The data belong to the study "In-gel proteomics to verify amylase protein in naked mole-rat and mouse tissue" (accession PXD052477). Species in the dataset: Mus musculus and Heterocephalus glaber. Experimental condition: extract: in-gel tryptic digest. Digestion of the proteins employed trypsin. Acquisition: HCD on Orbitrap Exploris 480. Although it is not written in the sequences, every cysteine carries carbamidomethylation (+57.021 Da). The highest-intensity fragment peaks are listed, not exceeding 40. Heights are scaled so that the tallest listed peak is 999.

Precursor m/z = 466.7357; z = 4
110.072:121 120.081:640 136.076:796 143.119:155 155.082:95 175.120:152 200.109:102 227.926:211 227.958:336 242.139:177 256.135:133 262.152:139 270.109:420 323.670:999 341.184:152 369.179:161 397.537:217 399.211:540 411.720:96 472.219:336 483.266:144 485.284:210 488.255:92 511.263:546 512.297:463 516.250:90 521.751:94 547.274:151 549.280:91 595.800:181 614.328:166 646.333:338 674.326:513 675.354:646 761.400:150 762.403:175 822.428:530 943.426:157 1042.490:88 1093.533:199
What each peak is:
175.12 y1
262.15 y2
399.21 y3
200.11 y3^2
512.30 y4
675.35 y5
822.43 y6
411.72 y6^2
1093.53 y9
547.27 y9^2
595.80 y10^2
397.54 y10^3
155.08 b2
511.26 b5
256.14 b5^2
674.33 b6
943.43 b9
472.22 b9^2
1042.49 b10
521.75 b10^2
483.27 a5
646.33 a6
270.11 int. PGD
369.18 int. PGDV
516.25 int. PGDVF
110.07 imm(H)
120.08 imm(F)
136.08 imm(Y)
Proposed peptides:
- PGREAYPGDVFYLHSR (confidence 99%)
PTMs: none
Mass error: +3.9 ppm
Intensity explained: 74%
Specificity: one end was not made by the enzyme